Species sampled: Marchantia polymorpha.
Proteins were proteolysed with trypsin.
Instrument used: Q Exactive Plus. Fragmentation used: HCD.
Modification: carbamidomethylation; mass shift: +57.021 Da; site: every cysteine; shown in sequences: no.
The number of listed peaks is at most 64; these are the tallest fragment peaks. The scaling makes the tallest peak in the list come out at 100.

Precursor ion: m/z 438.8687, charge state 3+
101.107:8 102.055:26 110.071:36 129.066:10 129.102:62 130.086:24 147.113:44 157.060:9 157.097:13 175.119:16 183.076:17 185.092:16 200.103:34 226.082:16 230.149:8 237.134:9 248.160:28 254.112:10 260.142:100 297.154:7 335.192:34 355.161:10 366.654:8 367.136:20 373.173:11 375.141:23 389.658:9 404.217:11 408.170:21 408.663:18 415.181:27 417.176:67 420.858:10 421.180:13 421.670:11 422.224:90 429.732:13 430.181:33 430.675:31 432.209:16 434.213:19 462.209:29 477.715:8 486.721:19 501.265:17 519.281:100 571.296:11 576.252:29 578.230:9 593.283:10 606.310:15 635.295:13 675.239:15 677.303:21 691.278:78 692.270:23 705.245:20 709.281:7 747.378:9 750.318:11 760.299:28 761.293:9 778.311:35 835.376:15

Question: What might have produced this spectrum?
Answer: {"ENVHGGDSPSSTK": "confident, 99%"}

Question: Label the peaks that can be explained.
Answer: 101.107 K immonium, 102.055 a1, 110.071 H immonium, 129.102 y1-H2O, 130.086 y1-NH3, 147.113 y1, 157.097 internal SP-CO, 185.092 internal SP, 226.082 b2-H2O, 230.149 y2-H2O, 237.134 internal VH, 248.160 y2, 260.142 y5²⁺, 335.192 y3, 367.136 internal HGGD, 373.173 internal PSST, 389.658 b8-H2O²⁺, 404.217 y4-H2O, 422.224 y4, 462.209 b4-H2O, 477.715 y10-H2O²⁺, 486.721 y10²⁺, 501.265 y5-H2O, 519.281 y5, 576.252 b6-H2O, 593.283 y12²⁺, 606.310 y6, 691.278 b7-H2O, 692.270 b7-NH3, 778.311 b8-H2O, 835.376 y9

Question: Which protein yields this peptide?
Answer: poly(A)-specific ribonuclease (AXG93_773s1260, A0A176W9X4), residues 478 to 490 (other genes whose proteins hold it: 1).

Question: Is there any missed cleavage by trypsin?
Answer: Missed cleavages: none.